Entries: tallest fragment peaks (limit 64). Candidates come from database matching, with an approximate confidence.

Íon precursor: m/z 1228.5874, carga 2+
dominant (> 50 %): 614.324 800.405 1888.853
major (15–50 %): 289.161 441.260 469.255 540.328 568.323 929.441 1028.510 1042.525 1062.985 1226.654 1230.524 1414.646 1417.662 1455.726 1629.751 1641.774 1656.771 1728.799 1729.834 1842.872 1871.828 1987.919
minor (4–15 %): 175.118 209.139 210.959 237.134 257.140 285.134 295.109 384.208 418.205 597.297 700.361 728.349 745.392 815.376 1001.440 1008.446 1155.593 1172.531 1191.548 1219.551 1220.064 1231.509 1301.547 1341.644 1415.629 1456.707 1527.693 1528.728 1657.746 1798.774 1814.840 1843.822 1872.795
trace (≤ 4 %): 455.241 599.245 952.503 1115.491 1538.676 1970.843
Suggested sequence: LAFHVC(+57.02)SGENDAILEWPVENR 99%
Chemical formula: C108H162N30O34S
Calculated monoisotopic mass: 2455.1590 Da
Bond coverage: 16 of 20
Measured neutral mass: 2455.160 Da
Stretches of unproven order: L1-F3, G8-E9, P17-V18
Peaks accounted for:
175.118	y1
209.139	internal-HV-CO
237.134	internal-HV
257.140	internal-FH-CO
285.134	internal-FH
289.161	y2
418.205	y3
441.260	a4
455.241	internal-AFHV
469.255	b4
540.328	a5
568.323	b5
597.297	y5-NH3
614.324	y5
700.361	a6
728.349	b6
800.405	y6
815.376	b7
929.441	y7
1001.440	b9
1042.525	y8
1062.985	y18++
1115.491	b10
1155.593	y9
1220.064	parent-NH3++
1226.654	y10
1230.524	b11
1301.547	b12
1414.646	b13
1455.726	y12
1641.774	y14
1656.771	b15
1728.799	y15
1814.840	a16
1842.872	b16
1871.828	y16-NH3
1888.853	y16
1987.919	y17
Looks chimeric with: YMFPMGTPDPEYPADASQNGIR/2 at m/z 1229.04, with b2 295.109, y7 745.392, y10 1028.510, y13 1417.662, y15 1629.751

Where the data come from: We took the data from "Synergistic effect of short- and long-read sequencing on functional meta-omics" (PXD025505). The sample: organism: human gut metagenome; material: feces; clinical group: healthy; extract: protein fraction from sequential DNA/RNA/protein extraction, in-gel tryptic digest. The protease used was trypsin. The peptides were measured on Q Exactive HF.